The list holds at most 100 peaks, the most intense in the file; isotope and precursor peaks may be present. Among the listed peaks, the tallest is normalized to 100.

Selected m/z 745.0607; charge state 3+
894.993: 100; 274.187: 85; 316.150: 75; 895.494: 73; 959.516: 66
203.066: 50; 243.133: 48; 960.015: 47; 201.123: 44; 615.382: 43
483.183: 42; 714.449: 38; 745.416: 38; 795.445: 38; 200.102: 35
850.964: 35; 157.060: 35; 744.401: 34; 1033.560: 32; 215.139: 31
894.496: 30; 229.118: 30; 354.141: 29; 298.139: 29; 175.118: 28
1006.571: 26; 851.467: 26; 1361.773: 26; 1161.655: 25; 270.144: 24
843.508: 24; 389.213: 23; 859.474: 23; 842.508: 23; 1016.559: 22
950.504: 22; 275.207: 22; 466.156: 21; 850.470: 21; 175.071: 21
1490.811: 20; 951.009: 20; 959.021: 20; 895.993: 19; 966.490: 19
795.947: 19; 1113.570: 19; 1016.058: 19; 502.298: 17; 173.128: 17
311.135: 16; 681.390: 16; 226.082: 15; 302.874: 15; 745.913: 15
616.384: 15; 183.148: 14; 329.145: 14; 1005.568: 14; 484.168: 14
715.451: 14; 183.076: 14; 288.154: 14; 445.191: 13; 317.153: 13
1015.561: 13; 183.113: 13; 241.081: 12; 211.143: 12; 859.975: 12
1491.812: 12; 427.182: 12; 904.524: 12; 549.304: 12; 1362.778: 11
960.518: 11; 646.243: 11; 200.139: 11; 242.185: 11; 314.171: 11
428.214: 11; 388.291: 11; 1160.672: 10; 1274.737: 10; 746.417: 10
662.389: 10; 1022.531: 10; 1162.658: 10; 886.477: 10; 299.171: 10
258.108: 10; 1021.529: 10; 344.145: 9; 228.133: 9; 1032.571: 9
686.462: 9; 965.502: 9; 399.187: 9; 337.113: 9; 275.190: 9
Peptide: no reliable match
Neutral mass: 2232.160 Da

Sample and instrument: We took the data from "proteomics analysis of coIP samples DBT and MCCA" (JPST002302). The sample originates from Mus musculus. Conditions of this sample: treatment: anti-MCCA antibody pull-down. Protease for the digest: trypsin. Run on Q Exactive, fragmented with HCD.